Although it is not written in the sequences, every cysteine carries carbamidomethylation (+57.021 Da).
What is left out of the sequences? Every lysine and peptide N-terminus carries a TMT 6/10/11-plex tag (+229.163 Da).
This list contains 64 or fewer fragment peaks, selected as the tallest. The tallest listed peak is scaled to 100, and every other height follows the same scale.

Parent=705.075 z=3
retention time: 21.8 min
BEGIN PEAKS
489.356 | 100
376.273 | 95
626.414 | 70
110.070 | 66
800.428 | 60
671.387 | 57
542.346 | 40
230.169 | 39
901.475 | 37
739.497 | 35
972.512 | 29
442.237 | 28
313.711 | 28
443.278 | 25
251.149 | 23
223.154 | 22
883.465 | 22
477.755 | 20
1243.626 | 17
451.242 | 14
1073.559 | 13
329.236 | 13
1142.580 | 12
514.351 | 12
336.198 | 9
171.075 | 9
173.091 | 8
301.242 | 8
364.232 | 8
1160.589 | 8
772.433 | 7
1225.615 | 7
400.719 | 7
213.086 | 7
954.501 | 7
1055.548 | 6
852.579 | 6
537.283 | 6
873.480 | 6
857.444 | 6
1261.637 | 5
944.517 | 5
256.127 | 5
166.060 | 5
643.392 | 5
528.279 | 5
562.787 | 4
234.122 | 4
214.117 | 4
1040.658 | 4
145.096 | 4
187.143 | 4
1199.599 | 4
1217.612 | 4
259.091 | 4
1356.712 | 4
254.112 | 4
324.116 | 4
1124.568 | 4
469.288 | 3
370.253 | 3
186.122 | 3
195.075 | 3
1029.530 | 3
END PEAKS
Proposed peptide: VNVEETATSTILHIK - 99%
Modifications: only the fixed ones
Calculated mass: 2112.2196 Da
Intensity explained: 85%
Bond coverage: 14 of 14
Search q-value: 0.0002
Observed mass: 2112.203 Da
Ions assigned: 110.07 = imm(H), 145.10 = internal TA-CO, 173.09 = internal TA, 186.12 = internal NV-CO, 214.12 = internal NV, 223.15 = internal LH-CO, 230.17 = whole tag, 251.15 = internal LH, 259.09 = internal EE, 301.24 = a1, 313.71 = y3++, 329.24 = b1, 364.23 = internal ILH, 370.25 = y4++, 376.27 = y1, 443.28 = b2, 489.36 = y2, 514.35 = a3, 542.35 = b3, 626.41 = y3, 643.39 = a4, 671.39 = b4, 739.50 = y4, 772.43 = a5, 800.43 = b5, 852.58 = y5, 873.48 = a6, 883.47 = b6-H2O, 901.48 = b6, 944.52 = a7, 954.50 = b7-H2O, 972.51 = b7, 1040.66 = y7, 1055.55 = b8-H2O, 1073.56 = b8, 1142.58 = b9-H2O, 1160.59 = b9, 1243.63 = b10-H2O, 1261.64 = b10, 1356.71 = b11-H2O

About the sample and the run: Proteins were digested with trypsin. Tandem mass spectra were obtained by HCD.